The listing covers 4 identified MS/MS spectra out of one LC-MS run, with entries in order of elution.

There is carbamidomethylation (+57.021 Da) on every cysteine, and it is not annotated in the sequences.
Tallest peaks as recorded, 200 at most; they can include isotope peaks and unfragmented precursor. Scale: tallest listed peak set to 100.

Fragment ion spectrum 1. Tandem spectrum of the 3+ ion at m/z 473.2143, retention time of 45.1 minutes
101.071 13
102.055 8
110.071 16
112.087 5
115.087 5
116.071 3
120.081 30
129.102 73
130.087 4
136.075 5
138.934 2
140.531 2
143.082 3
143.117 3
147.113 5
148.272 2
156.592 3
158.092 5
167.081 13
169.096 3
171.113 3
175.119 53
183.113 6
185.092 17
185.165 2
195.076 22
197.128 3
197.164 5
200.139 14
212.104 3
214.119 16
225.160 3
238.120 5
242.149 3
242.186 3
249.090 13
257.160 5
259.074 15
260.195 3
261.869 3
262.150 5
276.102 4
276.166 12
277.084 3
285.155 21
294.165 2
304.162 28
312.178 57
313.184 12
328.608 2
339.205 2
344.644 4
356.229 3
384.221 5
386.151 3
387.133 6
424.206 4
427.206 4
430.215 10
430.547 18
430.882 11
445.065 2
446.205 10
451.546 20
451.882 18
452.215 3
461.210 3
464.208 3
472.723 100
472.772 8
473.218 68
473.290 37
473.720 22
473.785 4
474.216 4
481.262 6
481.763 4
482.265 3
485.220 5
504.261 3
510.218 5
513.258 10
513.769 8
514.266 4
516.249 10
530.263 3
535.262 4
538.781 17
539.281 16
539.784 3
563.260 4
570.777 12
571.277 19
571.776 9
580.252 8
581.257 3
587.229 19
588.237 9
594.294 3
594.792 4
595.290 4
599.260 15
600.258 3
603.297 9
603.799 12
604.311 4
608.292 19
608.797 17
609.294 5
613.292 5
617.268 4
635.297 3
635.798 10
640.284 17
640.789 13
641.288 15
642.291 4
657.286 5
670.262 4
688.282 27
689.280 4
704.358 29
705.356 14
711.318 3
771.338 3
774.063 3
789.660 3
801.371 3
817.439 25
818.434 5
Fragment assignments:
y1 175.119
y2 312.178
y2(2+) 156.592
y3 427.206
y4 587.229
y5 688.282
y5(2+) 344.644
y6 801.371
b2 276.102
b5 617.268
y1-NH3 158.092
y2-H2O 294.165
y5-H2O 670.262
y9-NH3(2+) 563.260
b2-CH4SO 212.104
b2-NH3 259.074
b3-H2O 386.151
b3-NH3 387.133
b4-H2O 485.220
b5-H2O 599.260
a1 101.071
parent-CH4SO(3+) 451.882
parent(3+) 473.218
H immonium 110.071
R-NH3 immonium 112.087
y2 13C 313.184
parent-CH4SO(3+) 13C 452.215
y4 13C 588.237
b5-H2O 13C 600.258
y5 13C 689.280
Top candidate: QM(+15.99)QVNITCDHR, probability 99%
Modified residues: oxidation on M2 | Backbone bonds with an ion: 7 of 10

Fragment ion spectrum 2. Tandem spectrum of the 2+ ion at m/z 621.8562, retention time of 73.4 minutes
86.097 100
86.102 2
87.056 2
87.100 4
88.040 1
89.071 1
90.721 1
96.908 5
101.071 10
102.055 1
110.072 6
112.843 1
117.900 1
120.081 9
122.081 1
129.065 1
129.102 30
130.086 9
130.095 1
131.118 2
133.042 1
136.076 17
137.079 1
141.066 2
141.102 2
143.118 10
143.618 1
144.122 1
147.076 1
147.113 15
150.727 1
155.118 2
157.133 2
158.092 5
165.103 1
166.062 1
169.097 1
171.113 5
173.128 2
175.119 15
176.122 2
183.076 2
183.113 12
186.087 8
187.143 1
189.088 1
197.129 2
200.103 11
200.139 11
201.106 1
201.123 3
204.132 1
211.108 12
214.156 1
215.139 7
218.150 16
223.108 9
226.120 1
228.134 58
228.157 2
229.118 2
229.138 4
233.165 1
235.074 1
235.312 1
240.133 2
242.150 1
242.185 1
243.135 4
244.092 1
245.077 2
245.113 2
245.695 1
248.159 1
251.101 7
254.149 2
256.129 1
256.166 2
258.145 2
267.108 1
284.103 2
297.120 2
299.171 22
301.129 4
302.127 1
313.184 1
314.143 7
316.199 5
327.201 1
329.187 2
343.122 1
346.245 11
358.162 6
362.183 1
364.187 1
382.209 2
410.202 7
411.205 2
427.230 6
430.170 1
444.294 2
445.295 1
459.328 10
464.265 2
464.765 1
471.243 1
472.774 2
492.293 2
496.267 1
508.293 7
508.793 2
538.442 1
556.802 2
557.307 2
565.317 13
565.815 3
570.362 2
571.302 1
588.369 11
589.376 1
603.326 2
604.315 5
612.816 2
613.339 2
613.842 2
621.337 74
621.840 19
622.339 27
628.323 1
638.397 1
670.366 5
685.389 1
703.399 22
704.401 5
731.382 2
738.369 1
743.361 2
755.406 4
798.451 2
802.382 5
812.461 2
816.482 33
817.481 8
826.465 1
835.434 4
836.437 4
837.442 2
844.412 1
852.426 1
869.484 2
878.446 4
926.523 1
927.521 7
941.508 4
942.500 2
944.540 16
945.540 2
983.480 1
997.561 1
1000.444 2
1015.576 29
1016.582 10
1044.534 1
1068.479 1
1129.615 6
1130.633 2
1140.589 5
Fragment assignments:
y1 147.113
y2 218.150
y3 346.245
y4 459.328
y5 588.369
y6 703.399
y7 816.482
y8 944.540
y8(2+) 472.774
y9 1015.576
y9(2+) 508.293
y10 1129.615
y10(2+) 565.317
b2 228.134
b3 299.171
b4 427.230
y1-H2O 129.102
y1-NH3 130.086
y2-NH3 201.123
y5-H2O 570.362
y6-H2O 685.389
y8-H2O 926.523
y8-NH3 927.521
y8-NH3(2+) 464.265
y9-H2O 997.561
y10-NH3(2+) 556.802
b2-NH3 211.108
b4-NH3 410.202
a2 200.139
parent-NH3(2+) 613.339
internal NA-CO 158.092
internal NA 186.087
internal AQ 200.103
internal QL-CO 214.156
internal EL-CO 215.139
internal LD 229.118
internal QL 242.150
internal LK 242.185
internal EL 243.135
internal DE 245.077
internal AQL 313.184
internal NAQ 314.143
internal LDE 358.162
internal LDEL 471.243
L/I immonium 86.097
N immonium 87.056
D immonium 88.040
Q immonium 101.071
E immonium 102.055
L/I immonium 13C 87.100
internal AQ 13C 201.106
b2 13C 229.138
b4-NH3 13C 411.205
y8-NH3(2+) 13C 464.765
y9(2+) 13C 508.793
y10-NH3(2+) 13C 557.307
y10(2+) 13C 565.815
y5 13C 589.376
parent-NH3(2+) 13C 613.842
y6 13C 704.401
y7 13C 817.481
y8 13C 945.540
y9 13C 1016.582
Top candidate: INAQLDELKAK, probability 99%
Modified residues: none | Backbone bonds with an ion: 10 of 10

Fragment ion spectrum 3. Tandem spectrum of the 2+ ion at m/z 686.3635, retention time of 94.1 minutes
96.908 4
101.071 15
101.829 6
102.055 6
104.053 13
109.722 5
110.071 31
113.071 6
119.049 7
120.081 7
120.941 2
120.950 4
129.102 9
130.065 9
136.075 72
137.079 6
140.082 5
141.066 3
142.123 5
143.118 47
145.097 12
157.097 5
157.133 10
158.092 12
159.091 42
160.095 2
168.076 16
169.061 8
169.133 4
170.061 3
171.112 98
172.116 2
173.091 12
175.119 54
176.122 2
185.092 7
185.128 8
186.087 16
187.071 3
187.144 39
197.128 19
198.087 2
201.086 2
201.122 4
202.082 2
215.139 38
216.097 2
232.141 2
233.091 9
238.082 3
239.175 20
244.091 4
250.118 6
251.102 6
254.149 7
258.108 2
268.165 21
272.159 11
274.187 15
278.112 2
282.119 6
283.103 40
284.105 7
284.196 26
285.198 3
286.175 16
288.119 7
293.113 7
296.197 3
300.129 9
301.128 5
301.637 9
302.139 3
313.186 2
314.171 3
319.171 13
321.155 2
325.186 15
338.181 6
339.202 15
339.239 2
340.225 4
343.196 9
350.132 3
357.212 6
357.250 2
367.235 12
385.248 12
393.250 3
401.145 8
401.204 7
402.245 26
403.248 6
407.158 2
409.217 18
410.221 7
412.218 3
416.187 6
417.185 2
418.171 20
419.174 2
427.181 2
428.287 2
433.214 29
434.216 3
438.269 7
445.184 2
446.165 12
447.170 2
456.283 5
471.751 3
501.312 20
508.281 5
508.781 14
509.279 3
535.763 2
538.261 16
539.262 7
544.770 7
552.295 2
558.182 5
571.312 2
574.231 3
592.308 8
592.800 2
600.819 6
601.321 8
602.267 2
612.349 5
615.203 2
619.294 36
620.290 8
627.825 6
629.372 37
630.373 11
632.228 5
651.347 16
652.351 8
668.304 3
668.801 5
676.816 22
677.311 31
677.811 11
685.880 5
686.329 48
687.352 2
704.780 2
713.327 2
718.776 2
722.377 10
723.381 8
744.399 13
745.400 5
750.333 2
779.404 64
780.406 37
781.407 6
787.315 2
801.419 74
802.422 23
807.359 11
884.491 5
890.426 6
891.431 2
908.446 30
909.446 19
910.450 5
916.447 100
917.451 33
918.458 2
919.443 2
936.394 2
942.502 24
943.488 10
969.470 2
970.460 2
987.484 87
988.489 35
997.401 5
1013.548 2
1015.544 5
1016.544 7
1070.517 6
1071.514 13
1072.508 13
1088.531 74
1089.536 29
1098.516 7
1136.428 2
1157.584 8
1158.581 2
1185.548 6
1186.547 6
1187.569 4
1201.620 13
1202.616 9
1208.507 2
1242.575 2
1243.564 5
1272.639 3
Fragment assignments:
y1 175.119
y6 744.399
y8 942.502
y8(2+) 471.751
y9 1013.548
y11 1157.584
b2 215.139
b3 272.159
y1-NH3 158.092
b2-H2O 197.128
b3-H2O 254.149
b5-H2O 412.218
a2 187.144
Q immonium 101.071
y1 13C 176.122
y6 13C 745.400
y11 13C 1158.581
Top candidate: TLGSAPTVNDLQR, probability 90%
Modified residues: none | Backbone bonds with an ion: 6 of 12
Probably mixed in: QGNYEGALEAYR/2 at m/z 685.82, with b2 186.087, b3 300.129, y2 338.181, y3 409.217, y4 538.261, y5 651.347, y6 722.377, y7 779.404, y8 908.446, y9 1071.514, y10 1185.548, y11 1242.575

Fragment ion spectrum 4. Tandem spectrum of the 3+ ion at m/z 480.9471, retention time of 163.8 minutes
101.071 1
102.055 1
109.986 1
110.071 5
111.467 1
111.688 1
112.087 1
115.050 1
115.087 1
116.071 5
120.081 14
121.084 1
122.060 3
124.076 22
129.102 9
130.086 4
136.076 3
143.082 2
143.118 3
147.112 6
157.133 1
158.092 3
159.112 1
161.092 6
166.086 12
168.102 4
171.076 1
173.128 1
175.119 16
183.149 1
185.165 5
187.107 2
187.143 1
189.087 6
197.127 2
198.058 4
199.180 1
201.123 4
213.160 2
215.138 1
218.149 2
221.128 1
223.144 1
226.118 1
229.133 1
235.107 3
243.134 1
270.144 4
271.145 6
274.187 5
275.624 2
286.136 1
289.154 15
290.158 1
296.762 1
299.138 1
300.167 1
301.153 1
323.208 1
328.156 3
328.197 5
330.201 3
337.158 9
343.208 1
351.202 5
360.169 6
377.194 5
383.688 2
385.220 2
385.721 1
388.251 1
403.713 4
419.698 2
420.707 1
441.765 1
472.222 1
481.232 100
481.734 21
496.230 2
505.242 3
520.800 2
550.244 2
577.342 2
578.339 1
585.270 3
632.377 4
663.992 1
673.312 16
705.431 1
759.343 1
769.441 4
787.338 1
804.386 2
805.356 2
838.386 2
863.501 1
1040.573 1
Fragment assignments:
y1 147.112
y2 218.149
y4 388.251
y6 632.377
y7 769.441
y7(2+) 385.220
y8(2+) 441.765
y10 1040.573
y10(2+) 520.800
y11(2+) 577.342
b2 189.087
y1-H2O 129.102
y1-NH3 130.086
y2-NH3 201.123
b2-H2O 171.076
b3-H2O 270.144
a2 161.092
H immonium 110.071
y7(2+) 13C 385.721
Top candidate: TSVLGTLHMLGLAK, probability 99%
Modified residues: none | Backbone bonds with an ion: 9 of 13

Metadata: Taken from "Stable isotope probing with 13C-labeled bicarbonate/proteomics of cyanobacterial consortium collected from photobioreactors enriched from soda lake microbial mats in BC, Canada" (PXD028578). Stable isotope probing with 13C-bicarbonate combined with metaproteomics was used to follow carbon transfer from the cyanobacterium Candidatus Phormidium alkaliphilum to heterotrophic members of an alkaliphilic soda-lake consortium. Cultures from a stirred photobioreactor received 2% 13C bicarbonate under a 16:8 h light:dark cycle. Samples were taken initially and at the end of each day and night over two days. Sample details: organism: cyanobacterial consortium (Candidatus Phormidium alkaliphilum with heterotrophic bacteria); material: cell pellet; treatment: 13C-bicarbonate (2% 13C); setting: stirred photobioreactor, 16:8 h light:dark. Proteolysis was carried out with trypsin. These are HCD spectra acquired on Q Exactive.